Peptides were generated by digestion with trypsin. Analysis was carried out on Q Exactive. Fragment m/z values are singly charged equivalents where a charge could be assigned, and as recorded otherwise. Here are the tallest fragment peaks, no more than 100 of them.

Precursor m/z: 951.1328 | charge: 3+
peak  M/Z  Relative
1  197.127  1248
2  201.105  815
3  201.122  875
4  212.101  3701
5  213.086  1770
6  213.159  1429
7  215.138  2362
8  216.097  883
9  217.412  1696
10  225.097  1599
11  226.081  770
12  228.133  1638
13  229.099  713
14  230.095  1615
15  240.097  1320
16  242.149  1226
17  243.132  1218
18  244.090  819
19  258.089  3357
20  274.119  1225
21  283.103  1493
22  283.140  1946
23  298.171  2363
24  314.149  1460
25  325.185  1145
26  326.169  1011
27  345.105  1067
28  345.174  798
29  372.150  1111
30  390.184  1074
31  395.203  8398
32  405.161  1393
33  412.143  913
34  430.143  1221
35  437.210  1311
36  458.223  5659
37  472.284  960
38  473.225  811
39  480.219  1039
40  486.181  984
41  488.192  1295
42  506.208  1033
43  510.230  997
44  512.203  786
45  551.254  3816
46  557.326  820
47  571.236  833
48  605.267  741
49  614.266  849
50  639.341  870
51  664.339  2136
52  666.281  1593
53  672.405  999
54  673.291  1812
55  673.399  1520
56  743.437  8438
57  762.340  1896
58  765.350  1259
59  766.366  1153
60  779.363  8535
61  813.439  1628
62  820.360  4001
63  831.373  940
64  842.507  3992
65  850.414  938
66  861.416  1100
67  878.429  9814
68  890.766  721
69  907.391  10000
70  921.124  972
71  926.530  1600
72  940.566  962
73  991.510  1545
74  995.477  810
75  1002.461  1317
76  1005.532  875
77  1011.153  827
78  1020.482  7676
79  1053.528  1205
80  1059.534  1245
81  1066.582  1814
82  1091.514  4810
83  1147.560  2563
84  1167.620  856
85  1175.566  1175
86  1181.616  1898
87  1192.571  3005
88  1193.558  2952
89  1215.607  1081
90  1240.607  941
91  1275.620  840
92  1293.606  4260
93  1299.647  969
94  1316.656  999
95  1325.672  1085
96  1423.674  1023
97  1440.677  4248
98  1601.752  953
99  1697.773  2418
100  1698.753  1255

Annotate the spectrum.
213.159 b2; 242.149 internal AGI; 345.174 internal STGV; 395.203 y3; 405.161 internal PC(cam)F; 486.181 internal PMPC(cam); 506.208 internal PC(cam)FT; 510.230 y4; 557.326 b6; 673.291 y5; 813.439 b9; 820.360 y6; 907.391 y7; 926.530 b10; 1002.461 y8-H2O; 1020.482 y8; 1091.514 y9; 1192.571 y10; 1293.606 y11; 1440.677 y12; 1697.773 y14

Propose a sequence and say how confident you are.
VISTGVQAGIPMPC(cam)FTTALSFYDGYR
Confidence in the match: 99%
Also possible: none close

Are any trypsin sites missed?
No missed cleavages.

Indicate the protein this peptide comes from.
6-phosphogluconate dehydrogenase, decarboxylating (Pgd, P85968), residues 409 to 434; the same sequence is also encoded elsewhere (other genes: 1).

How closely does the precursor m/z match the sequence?
m/z (calc) = 951.1313; error = +1.6 ppm.